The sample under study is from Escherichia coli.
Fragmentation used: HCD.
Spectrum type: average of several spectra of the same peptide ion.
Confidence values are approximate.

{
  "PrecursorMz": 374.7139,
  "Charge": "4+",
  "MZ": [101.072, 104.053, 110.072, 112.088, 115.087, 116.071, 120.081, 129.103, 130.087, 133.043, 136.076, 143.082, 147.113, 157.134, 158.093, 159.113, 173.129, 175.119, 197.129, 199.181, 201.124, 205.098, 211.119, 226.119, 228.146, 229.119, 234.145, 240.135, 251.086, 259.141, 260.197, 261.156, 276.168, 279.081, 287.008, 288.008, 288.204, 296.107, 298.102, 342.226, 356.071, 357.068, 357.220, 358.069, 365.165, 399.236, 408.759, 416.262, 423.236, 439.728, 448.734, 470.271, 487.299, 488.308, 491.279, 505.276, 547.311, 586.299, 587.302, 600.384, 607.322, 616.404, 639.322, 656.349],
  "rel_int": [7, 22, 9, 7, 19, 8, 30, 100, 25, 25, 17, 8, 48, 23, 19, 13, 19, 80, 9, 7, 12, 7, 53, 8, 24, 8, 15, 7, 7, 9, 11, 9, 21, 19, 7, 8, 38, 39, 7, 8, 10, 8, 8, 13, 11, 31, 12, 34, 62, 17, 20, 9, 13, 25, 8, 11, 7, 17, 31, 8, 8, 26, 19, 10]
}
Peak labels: imm. Q = 101.072 | imm. R-NH3 = 112.088 | y1-NH3+ = 158.093 | y1+ = 175.119 | b2-NH3+ = 211.119 | b2+ = 228.146 | y2+ = 288.204 | y3-NH3+ = 399.236 | y3+ = 416.262 | b8-H2O++ = 439.728 | b8++ = 448.734 | y4-NH3+ = 470.271 | y4+ = 487.299 | b9++ = 505.276 | y5+ = 600.384 | b6+ = 639.322
Proposed peptide: ARPQGEKELAQLR (prob. 99%)
PTMs: none
Theoretical neutral mass: 1494.8267 Da
Source protein: Oligopeptidase A (prlC, P27298)
Residues: 305-317
Species: Escherichia coli